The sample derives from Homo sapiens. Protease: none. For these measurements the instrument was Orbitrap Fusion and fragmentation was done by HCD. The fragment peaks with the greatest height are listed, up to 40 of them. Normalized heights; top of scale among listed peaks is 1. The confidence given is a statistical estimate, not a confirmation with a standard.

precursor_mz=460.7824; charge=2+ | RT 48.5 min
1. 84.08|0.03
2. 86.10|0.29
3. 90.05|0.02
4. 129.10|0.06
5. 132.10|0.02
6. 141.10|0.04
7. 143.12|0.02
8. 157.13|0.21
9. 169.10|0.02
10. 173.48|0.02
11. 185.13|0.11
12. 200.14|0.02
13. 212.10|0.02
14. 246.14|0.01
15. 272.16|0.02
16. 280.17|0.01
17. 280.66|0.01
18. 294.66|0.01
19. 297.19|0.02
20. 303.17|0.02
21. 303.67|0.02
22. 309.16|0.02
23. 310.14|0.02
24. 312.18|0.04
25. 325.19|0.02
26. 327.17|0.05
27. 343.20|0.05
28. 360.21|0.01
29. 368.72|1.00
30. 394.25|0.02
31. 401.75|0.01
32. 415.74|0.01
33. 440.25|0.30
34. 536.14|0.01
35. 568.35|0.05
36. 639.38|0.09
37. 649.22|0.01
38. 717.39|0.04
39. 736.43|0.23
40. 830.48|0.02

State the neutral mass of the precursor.
919.550 Da [(m/z − 1.00728) × 2].

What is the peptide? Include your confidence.
ALPAKPPNL, 0.99

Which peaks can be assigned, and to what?
132.10,y1
246.14,y2
343.20,y3
440.25,y4
568.35,y5
639.38,y6
736.43,y7
368.72,y7^2
185.13,b2
325.19,y3-H2O
360.21,y7-NH3^2
157.13,a2
141.10,internal-PA-CO
169.10,internal-PA
200.14,internal-AK
212.10,internal-PN
297.19,internal-PAK
309.16,internal-PPN
394.25,internal-PAKP
84.08,imm. K-NH3
86.10,imm. L/I

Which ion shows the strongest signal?
The peak at m/z 368.72 is y7^2: the last 7 residues (PAKPPNL), charge 2+.